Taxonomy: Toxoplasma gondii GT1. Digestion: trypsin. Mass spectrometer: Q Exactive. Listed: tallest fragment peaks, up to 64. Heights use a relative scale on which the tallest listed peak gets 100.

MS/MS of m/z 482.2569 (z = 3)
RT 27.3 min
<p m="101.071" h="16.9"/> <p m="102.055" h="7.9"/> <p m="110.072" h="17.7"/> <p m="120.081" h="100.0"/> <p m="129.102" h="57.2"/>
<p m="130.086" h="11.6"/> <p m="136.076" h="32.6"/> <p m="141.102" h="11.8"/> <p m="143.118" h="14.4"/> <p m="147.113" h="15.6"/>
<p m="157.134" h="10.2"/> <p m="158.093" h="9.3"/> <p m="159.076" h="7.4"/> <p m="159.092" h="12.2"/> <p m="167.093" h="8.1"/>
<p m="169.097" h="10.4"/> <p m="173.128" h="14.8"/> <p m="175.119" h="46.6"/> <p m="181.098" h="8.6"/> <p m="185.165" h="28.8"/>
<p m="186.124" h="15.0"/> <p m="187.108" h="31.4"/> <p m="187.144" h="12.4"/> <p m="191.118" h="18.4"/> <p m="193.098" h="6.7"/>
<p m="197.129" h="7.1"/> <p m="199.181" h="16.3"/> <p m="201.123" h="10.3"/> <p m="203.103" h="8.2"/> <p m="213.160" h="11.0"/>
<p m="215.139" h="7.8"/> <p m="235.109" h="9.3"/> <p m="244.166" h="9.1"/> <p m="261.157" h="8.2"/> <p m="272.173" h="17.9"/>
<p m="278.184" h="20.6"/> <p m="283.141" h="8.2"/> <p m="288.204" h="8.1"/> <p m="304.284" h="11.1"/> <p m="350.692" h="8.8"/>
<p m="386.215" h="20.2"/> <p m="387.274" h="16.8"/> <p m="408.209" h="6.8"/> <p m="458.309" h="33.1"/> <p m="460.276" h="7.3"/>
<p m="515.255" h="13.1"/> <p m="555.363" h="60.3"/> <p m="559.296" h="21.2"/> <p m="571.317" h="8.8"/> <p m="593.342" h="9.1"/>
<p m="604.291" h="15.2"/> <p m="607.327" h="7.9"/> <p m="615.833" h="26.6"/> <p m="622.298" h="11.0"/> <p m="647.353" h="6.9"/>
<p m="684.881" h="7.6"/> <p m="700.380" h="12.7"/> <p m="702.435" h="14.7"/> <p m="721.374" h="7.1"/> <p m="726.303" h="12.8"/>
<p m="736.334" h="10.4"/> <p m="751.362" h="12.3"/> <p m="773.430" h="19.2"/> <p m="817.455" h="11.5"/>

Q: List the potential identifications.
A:
  QDAQGKDFPAIVR, probability 99%

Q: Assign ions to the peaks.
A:
- 175.119: y1+ +R
- 387.274: y3+ +IV
- 458.309: y4+ +A
- 555.363: y5+ +P
- 278.184: y5++
- 702.435: y6+ +F
- 817.455: y7+ +D
- 158.093: y1-NH3+
- 726.303: b7-NH3+
- 101.071: a1+
- 120.081: Imm-F

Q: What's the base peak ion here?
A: The peak at m/z 120.081 belongs to Imm-F, i.e. the immonium ion of phenylalanine.

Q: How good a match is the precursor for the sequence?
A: Calc. m/z 482.2563, error +1.3 ppm.